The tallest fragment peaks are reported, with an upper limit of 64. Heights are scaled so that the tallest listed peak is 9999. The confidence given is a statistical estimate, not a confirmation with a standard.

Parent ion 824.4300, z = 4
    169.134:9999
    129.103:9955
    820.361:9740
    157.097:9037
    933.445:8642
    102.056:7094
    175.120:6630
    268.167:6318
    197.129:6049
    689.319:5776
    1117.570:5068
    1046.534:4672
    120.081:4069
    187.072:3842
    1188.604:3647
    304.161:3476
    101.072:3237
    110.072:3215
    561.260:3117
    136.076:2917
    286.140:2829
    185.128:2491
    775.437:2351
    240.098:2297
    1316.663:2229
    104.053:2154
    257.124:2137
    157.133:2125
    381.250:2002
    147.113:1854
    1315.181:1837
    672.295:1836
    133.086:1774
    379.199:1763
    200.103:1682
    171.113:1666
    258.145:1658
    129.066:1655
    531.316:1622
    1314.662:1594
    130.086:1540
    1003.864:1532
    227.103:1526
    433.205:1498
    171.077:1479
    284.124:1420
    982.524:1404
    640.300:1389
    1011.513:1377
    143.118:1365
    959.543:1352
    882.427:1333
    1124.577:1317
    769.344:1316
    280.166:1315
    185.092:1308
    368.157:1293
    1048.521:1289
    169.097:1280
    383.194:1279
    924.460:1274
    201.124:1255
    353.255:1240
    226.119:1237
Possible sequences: {"VGEPVALSEEERLKLAQ(+0.98)QQAALLMQQEER": 0.45, "VGEPVALSEEERLKLAQQ(+0.98)QAALLMQQEER": 0.40, "VGEPVALSEEERLKLAQQQAALLMQQEER picked at isotope +1": 0.05}
Taxon: Homo sapiens
Precursor neutral mass: 3293.691 Da
Peak labels (top candidate):
- y1, 175.120
- y2, 304.161
- y3, 433.205
- y4, 561.260
- y5, 689.319
- y6, 820.361
- y7, 933.445
- y8, 1046.534
- y9, 1117.570
- y10, 1188.604
- y11, 1316.663
- y22^2, 1315.181
- y26^3, 1003.864
- b2, 157.097
- b3, 286.140
- b4, 383.194
- b10, 1011.513
- y5-17, 672.295
- a2, 129.103
- a3, 258.145
- internal-VA-28, 143.118
- internal-AL-28, 157.133
- internal-PV-28, 169.134
- internal-VA, 171.113
- internal-AL, 185.128
- internal-GE, 187.072
- internal-PV, 197.129
- internal-QA, 200.103
- internal-LS, 201.124
- internal-EP, 227.103
- internal-QQ, 257.124
- internal-PVA, 268.167
- internal-GEP, 284.124
- internal-PVAL, 381.250
- imm(Q), 101.072
- imm(E), 102.056
- imm(M), 104.053

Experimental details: Taxonomy: Homo sapiens. Experimental condition: material: peripheral blood mononuclear cells; treatment: untreated control; extract: nuclear proteins; method: Q Exactive LC-MS/MS. Digestion enzyme: trypsin. Acquired with HCD fragmentation.